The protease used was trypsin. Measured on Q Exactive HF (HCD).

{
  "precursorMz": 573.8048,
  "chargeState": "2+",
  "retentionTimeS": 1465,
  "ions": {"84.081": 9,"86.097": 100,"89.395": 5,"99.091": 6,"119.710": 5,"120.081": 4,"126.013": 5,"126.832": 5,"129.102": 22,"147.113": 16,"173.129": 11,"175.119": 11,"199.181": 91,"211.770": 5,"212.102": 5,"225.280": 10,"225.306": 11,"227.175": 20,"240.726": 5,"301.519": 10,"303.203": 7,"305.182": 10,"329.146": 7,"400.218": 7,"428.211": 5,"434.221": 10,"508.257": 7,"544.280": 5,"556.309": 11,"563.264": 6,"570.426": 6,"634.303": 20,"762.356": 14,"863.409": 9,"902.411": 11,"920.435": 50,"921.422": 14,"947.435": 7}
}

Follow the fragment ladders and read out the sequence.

The precursor m/z of 573.8048 at charge 2+ translates to a neutral mass of 1145.595 Da.

y ladder, starting at 19.018 for water plus a proton, read from the C-terminus:
y1 147.113: +128.095 = K
y3 305.182: +158.069 = perhaps A + S, or G + T (order unknown)
y4 434.221: +129.039 = E
y5 563.264: +129.043 = E
y6 634.303: +71.039 = A
y7 762.356: +128.053 = Q
y8 863.409: +101.053 = T
y9 920.435: +57.026 = G
From the final y ion to the full peptide (MH+): 226.17 = a gap consistent with L/I + L/I

These steps get as far as (226.17 Da)GTQAEE(158.069 Da)K, leaving the gaps open.

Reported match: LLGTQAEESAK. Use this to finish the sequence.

LL accounts for the 226.17 gap (calc. 226.168).
SA accounts for the 158.069 gap (calc. 158.069).
Total: 1145.593 Da calculated, 1145.595 Da from the precursor.

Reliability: very high, 99%
Peak labels:
84.081 K-NH3 immonium
86.097 L/I immonium
129.102 y1-H2O
147.113 y1
199.181 a2
227.175 b2
305.182 y3
329.146 int QAE
400.218 int LGTQ
434.221 y4
508.257 y10-H2O^2
563.264 y5
634.303 y6
762.356 y7
863.409 y8
902.411 y9-H2O
920.435 y9